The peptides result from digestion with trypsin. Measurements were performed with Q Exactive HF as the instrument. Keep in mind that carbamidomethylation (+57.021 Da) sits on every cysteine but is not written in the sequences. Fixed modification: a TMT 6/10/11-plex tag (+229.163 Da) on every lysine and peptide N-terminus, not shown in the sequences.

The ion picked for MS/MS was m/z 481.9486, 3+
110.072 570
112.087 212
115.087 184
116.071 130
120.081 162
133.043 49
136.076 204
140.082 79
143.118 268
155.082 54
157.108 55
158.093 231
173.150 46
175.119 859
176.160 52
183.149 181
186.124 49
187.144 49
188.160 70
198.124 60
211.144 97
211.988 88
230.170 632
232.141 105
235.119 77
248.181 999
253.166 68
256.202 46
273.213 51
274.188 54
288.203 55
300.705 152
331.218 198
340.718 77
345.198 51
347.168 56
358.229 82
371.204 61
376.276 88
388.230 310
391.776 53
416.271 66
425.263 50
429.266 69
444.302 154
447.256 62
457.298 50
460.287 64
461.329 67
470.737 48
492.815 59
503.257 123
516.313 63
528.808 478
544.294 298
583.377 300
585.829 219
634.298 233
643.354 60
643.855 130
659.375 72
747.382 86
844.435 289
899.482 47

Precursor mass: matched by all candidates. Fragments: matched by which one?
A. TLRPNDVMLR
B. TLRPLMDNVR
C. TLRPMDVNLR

B

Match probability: 99%
Assignments:
y_1	175.119
y_2	274.188
y_3	388.230
y_4	503.257
y_5	634.298
y_6	747.382
y_7	844.435
b_1	331.218
b_2	444.302
b_3(2+)	300.705
b_7(2+)	528.808
b_8(2+)	585.829
y_1-18	157.108
y_1-17	158.093
y_3-17	371.204
b_3-17	583.377
b_4-17(2+)	340.718
imm R-17	112.087
tag ion	230.170